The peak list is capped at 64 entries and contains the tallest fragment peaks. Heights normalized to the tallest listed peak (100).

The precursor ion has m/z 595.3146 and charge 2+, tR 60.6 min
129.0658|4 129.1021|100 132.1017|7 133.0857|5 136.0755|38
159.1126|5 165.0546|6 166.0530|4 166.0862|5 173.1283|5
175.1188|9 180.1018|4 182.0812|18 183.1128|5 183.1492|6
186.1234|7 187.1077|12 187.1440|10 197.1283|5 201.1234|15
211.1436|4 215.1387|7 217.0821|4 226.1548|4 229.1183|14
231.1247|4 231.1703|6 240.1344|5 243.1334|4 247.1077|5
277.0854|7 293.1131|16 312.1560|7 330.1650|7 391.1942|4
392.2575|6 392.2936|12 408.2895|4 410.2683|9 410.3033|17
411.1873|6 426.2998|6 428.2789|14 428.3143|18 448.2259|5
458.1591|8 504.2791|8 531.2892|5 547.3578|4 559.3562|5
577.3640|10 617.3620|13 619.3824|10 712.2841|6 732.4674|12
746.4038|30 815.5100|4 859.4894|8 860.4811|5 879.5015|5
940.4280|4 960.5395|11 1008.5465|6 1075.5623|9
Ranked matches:
1) KTLYLIM(ox)EY: confident
Modified residues: oxidation on M7; Calculated mass: 1188.6100 Da; Mass error: +3.9 ppm; Explained intensity: 18%; Backbone bonds with an ion: 4 of 8; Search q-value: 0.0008; Source protein: MAP/microtubule affinity-regulating kinase 3 (MARK3, P27448); Residues: 126-134; Residues whose order the peaks leave open: K1-L5
Assignments:
136.0755 → immonium Y
182.0812 → y1
293.1131 → y2-H2O
458.1591 → y3
619.3824 → b5
732.4674 → b6
879.5015 → b7
1008.5465 → b8

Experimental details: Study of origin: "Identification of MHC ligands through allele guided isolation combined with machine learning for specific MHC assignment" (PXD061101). The sample material stems from Homo sapiens. Proteolytic digestion was not part of the sample preparation. The peptide ions were fragmented by HCD; the mass spectrometer was Q Exactive.